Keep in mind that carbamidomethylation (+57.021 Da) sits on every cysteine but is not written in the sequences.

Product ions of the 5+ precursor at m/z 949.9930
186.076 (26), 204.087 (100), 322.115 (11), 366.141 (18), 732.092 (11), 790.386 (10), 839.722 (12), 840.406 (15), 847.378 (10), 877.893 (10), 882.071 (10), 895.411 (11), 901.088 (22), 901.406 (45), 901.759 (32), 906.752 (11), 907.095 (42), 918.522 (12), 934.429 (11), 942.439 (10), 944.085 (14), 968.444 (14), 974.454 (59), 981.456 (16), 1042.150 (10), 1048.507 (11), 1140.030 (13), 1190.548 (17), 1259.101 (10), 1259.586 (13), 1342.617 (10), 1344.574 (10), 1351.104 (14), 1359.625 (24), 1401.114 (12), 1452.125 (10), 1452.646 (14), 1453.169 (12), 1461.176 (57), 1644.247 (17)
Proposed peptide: SN[Glycan:HexNAc2Hex10]HTGFLHMDCEIKGRPCCIGTK as its M+1 isotope [probable]
Molecular formula: C188H306N38O95S4
Matched intensity: 58%
Bonds covered: 7 of 22
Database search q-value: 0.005
Taxon: Homo sapiens
Observed mass: 4744.929 Da (M+1 peak)
Order not fixed by the main ion series: S1-N2, G5-L7, H8-M9, D10-K14, G15-R16, P17-K23
Assignments:
- HexNAc oxonium, 204.087
- y8-NH3, 974.454
- Y1^2+, 1461.176
- Y0^3+ 13C, 907.095
- HexNAc-H2O oxonium, 186.076
- Y0^2+, 1359.625
- HexHexNAc oxonium, 366.141
- y20^2+, 1190.548
- y16^2+, 981.456
- y19^2+, 1140.030
- y21^3+, 839.722
- b3-NH3, 322.115
- y9, 1048.507
- Y0^3+, 906.752
- b16^2+, 942.439
- Y2^3+, 1042.150
- y14^2+, 847.378
- y21^2+, 1259.101

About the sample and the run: The sample was sourced from Homo sapiens. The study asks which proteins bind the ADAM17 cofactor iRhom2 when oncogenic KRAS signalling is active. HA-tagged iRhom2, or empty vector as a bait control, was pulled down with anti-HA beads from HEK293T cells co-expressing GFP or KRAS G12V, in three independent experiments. Sample conditions: material: cells (anti-HA immunoprecipitate); genotype: HA-iRhom2 wild type; treatment: GFP control; medium: DMEM high glucose with 10% FBS; extract: anti-HA pull-down, on-bead tryptic digest. Proteins were subjected to digestion with trypsin. Instrument and fragmentation method: Q Exactive, HCD.